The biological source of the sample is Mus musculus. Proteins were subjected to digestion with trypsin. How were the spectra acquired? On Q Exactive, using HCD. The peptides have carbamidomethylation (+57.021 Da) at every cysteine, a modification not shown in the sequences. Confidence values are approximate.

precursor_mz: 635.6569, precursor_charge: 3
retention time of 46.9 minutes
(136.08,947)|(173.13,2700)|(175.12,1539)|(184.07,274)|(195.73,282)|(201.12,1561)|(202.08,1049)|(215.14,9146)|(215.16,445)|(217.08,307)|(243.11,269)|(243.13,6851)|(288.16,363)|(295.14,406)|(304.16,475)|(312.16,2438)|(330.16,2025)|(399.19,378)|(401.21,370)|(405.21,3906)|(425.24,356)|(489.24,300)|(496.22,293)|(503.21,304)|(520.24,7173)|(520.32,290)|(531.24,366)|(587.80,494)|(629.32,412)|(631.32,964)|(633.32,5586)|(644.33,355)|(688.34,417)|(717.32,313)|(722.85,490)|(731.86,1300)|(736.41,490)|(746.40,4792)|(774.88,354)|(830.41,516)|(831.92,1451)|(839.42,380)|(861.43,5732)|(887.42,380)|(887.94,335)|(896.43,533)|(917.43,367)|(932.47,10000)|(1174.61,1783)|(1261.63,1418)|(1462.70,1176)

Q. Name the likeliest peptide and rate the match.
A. IESISNSK[GG]ADLIDTER - confident, 99%

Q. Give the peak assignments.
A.
- y(1), 175.12
- y(2), 304.16
- y(3), 405.21
- y(4), 520.24
- y(5), 633.32
- y(6), 746.40
- y(7), 861.43
- y(8), 932.47
- y(9), 1174.61
- y(9)^2, 587.80
- y(10), 1261.63
- y(10)^2, 631.32
- y(11)^2, 688.34
- y(12), 1462.70
- y(12)^2, 731.86
- y(14)^2, 831.92
- y(15)^2, 896.43
- b(2), 243.13
- b(3), 330.16
- b(6), 644.33
- y(4)-NH3, 503.21
- y(12)-H2O^2, 722.85
- b(3)-H2O, 312.16
- b(4)-H2O, 425.24
- a(2), 215.14
- int. SI-CO, 173.13
- int. SN-H2O, 184.07
- int. SI, 201.12
- int. SN, 202.08
- int. ES, 217.08
- int. SIS, 288.16
- int. SK[GG]A, 401.21

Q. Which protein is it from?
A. Macrophage scavenger receptor types I and II (Msr1, P30204), residues 129 to 144.

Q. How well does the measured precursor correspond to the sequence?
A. m/z (calc) = 635.6568; error = +0.1 ppm.